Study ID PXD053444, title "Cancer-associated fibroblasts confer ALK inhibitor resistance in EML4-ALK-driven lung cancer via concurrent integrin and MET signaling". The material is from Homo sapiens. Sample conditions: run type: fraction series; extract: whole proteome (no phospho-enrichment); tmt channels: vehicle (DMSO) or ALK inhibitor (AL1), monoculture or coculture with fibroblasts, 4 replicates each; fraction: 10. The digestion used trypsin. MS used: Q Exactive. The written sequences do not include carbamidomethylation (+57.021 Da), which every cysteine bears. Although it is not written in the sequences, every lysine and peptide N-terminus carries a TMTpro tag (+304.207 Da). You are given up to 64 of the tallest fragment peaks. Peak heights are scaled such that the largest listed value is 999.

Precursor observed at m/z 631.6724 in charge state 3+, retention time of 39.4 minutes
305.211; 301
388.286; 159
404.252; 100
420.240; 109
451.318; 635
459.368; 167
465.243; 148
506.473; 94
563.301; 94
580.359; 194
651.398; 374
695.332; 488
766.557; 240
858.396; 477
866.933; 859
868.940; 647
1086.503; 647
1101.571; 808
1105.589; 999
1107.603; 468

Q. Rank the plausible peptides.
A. CTEYLDRAEK
Conf.: 0.99
Other contenders: none found

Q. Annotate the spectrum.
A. cleaved tag (305.21), y4++ (404.25), y1 (451.32), b1 (465.24), y2 (580.36), y3 (651.40), b3 (695.33), b4 (858.40), b6 (1086.50)

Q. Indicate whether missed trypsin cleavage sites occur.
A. 1, C-terminal to R7.

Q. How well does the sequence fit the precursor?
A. Referenced to the computed m/z of 631.6726, the error is -0.3 ppm.